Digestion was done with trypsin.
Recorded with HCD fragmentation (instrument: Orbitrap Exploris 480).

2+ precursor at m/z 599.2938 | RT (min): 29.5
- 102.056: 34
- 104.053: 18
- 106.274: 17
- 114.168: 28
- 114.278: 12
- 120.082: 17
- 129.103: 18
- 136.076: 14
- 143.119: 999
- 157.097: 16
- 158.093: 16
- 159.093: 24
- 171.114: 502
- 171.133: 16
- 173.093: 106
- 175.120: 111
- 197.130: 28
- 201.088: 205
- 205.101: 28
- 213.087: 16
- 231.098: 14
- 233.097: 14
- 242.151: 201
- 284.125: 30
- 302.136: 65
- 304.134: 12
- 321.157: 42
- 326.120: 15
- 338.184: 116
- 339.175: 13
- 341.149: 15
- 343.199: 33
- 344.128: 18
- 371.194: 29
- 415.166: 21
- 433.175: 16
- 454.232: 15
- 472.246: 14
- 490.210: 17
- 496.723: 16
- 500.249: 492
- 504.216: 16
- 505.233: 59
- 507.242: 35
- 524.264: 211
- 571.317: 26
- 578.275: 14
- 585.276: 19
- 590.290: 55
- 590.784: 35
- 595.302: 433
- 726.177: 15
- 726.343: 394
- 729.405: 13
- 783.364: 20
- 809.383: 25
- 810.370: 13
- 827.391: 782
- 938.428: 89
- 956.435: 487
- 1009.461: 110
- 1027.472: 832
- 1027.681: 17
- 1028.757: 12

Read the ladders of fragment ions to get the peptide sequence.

The precursor m/z of 599.2938 at charge 2+ translates to a neutral mass of 1196.573 Da.

y ladder from the C-terminus, baseline water + proton = 19.018:
y1 175.120: +156.102 = R
y2 338.184: +163.064 = Y
y3 524.264: +186.080 = W
y4 595.302: +71.038 = A
y5 726.343: +131.041 = M
y6 827.391: +101.048 = T
y7 956.435: +129.044 = E
y8 1027.472: +71.037 = A
From: last y ion; to: whole peptide (MH+); difference: 170.11 = a mass that would fit A + V, or G + L/I

b series, N-terminal residue first, counted from a proton (1.007):
b2 171.114: +170.107 = a mass that would fit A + V, or G + L/I
b3 242.151: +71.037 = A
b4 371.194: +129.043 = E
b5 472.246: +101.052 = T

So far the sequence reads (170.107 Da)AETMAWYR, with masses in place of the unread parts.

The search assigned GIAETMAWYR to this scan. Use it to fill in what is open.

170.107 = GI (calculated 170.106)
The whole peptide comes to 1196.565 Da, against 1196.573 measured.

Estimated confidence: almost certain, 99%
Assignments: 102.056: Imm-E, 104.053: Imm-M, 136.076: Imm-Y, 143.119: a2, 158.093: y1-NH3, 159.093: Imm-W, 171.114: b2, 173.093: int AE-CO, 175.120: y1, 201.088: int AE, 205.101: int TM-CO, 213.087: int ET-H2O, 231.098: int ET, 233.097: int TM, 242.151: b3, 284.125: int AET-H2O, 302.136: int AET, 304.134: int TMA, 321.157: y2-NH3, 338.184: y2, 343.199: a4, 371.194: b4, 433.175: int AETM, 454.232: b5-H2O, 472.246: b5, 505.233: y8-H2O++, 507.242: y3-NH3, 524.264: y3, 578.275: y4-NH3, 585.276: b6-H2O, 590.290: prec-H2O++, 590.784: prec-NH3++, 595.302: y4, 726.343: y5, 809.383: y6-H2O, 810.370: y6-NH3, 827.391: y6, 938.428: y7-H2O, 956.435: y7, 1009.461: y8-H2O, 1027.472: y8